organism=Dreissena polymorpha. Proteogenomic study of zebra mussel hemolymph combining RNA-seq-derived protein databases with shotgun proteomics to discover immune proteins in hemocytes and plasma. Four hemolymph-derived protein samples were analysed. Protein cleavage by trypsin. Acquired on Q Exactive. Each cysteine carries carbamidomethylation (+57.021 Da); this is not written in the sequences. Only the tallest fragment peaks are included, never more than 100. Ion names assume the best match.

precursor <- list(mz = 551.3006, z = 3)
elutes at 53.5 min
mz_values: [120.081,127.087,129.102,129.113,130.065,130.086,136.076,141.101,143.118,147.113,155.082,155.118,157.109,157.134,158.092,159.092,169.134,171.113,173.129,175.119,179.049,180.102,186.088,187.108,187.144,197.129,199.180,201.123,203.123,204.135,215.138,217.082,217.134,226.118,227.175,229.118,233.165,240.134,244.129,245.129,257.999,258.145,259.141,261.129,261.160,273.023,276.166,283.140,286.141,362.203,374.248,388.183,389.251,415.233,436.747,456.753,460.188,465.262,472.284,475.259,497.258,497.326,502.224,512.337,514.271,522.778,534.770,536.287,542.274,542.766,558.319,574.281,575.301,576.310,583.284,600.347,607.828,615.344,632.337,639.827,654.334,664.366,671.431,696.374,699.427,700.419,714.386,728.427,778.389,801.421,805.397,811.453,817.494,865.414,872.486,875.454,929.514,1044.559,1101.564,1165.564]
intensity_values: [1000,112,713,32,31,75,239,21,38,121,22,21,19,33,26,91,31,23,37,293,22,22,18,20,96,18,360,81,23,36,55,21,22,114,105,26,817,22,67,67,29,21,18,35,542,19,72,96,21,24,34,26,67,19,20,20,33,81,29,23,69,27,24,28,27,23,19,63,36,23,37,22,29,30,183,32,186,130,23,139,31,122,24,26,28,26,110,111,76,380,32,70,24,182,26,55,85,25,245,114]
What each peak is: 120.08 [Imm-F]; 233.17 [a2]; 261.16 [b2]; 801.42 [y7-CH4SO]; 199.18 [int. LI-CO]; 175.12 [y1]; 1101.56 [y10-CH4SO]; 607.83 [y11-CH4SO++]; 583.28 [y10++]; 865.41 [y7]; 639.83 [y11++]; 664.37 [y12-CH4SO++]; 1165.56 [y10]; 714.39 [y6-CH4SO]; 227.18 [int. LI]; 187.14 [int. LT-CO]; 929.51 [y8-CH4SO]; 465.26 [y8-CH4SO++]; 778.39 [y6]; 276.17 [y2]; 497.26 [y8++]; 389.25 [y3]; 244.13 [int. DK]; 536.29 [y4]; 215.14 [int. LT]; 143.12 [int. IG-CO]; 261.13 [int. M[Oxidation]L]; 374.25 [b3]; 600.35 [y5-CH4SO]; 129.11 [Imm-R]; 472.28 [y4-CH4SO]; 388.18 [int. GDKS]; 158.09 [y1-NH3]; 696.37 [y12++]; 171.11 [int. IG]; 574.28 [y10-H2O++]; 286.14 [int. IGD]; 157.11 [y1-H2O]; 197.13 [int. LT-H2O]; 259.14 [y2-NH3]
Matches:
- LFLIGDKSNQM[Oxidation]LTR (prob. 0.99)
Modifications: oxidation on M11; Molecular formula: C72H122N20O22S; Calculated mass: 1650.8763 Da; Share of listed intensity explained: 65%; Cleavages seen: 10 of 13; Protein match: ATP synthase subunit gamma (DPMN_016351, A0A9D4N9K0); Residues: 122-135; Taxon: Dreissena polymorpha; Measured neutral mass: 1650.880 Da; Order not fixed by the main ion series: L1-F2, G5-D6, N9-Q10